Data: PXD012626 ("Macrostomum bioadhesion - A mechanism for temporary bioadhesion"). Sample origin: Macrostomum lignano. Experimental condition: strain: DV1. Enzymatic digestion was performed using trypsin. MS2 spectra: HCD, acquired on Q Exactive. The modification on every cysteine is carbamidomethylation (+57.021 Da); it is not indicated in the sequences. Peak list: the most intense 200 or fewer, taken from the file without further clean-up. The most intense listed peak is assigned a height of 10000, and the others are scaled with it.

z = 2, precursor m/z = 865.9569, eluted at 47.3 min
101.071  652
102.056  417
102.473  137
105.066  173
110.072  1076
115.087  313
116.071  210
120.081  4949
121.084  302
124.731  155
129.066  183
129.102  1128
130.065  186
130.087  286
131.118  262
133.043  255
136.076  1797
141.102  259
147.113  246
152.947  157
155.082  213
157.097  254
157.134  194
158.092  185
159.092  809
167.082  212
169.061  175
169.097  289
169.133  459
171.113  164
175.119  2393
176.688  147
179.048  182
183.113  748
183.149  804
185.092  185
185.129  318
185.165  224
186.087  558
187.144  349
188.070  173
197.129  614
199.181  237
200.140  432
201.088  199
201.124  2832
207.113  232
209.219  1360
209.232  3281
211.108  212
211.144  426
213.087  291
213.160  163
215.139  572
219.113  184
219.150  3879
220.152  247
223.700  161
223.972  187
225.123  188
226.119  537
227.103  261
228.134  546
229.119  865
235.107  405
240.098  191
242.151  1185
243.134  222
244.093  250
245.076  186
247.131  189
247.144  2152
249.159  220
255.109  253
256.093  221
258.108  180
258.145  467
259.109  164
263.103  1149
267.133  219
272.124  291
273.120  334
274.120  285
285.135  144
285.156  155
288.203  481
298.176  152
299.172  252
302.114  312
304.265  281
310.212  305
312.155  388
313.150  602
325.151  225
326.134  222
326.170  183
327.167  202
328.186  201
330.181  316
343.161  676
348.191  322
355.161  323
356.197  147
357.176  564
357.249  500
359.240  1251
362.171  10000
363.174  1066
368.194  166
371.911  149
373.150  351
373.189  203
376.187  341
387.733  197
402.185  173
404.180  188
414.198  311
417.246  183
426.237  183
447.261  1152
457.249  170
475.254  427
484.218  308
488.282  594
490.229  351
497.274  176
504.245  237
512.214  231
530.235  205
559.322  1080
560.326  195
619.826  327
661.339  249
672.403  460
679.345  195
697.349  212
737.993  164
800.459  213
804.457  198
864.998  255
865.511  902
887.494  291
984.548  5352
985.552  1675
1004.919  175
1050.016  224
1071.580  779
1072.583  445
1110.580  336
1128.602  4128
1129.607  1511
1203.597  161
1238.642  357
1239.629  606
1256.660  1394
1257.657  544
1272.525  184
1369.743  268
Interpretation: VFDIQGSPSQIAEAIR
Conf.: 0.99
Mods: none
Chemical formula: C76H123N21O25
Calculated mass: 1729.8999 Da
Matched intensity: 64%
Cleavages seen: 14 of 15
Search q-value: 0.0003
Fragment ions: 175.119 y1, 288.203 y2, 359.240 y3, 488.282 y4, 559.322 y5, 672.403 y6, 800.459 y7, 887.494 y8, 984.548 y9, 1071.580 y10, 1128.602 y11, 1256.660 y12, 1369.743 y13, 247.144 b2, 362.171 b3, 475.254 b4, 158.092 y1-NH3, 1238.642 y12-H2O, 1239.629 y12-NH3, 619.826 y12-H2O^2, 457.249 b4-H2O, 219.150 a2, 447.261 a4, 157.097 int. SP-CO, 157.134 int. IA-CO, 167.082 int. SP-H2O, 185.092 int. SP, 185.129 int. IA, 186.087 int. QG, 201.088 int. AE, 201.124 int. DI-CO, 229.119 int. DI, 235.107 int. FD-CO, 242.151 int. IQ, 255.109 int. QGS-H2O, 263.103 int. FD, 272.124 int. SPS, 273.120 int. QGS, 299.172 int. IQG, 313.150 int. PSQ, 357.176 int. DIQ, 376.187 int. FDI, 414.198 int. DIQG, 426.237 int. PSQI, 497.274 int. PSQIA, 504.245 int. FDIQ, 101.071 imm. Q, 102.056 imm. E, 120.081 imm. F, 121.084 imm. F 13C, 220.152 a2 13C, 363.174 b3 13C, 560.326 y5 13C, 985.552 y9 13C, 1072.583 y10 13C, 1129.607 y11 13C, 1257.657 y12 13C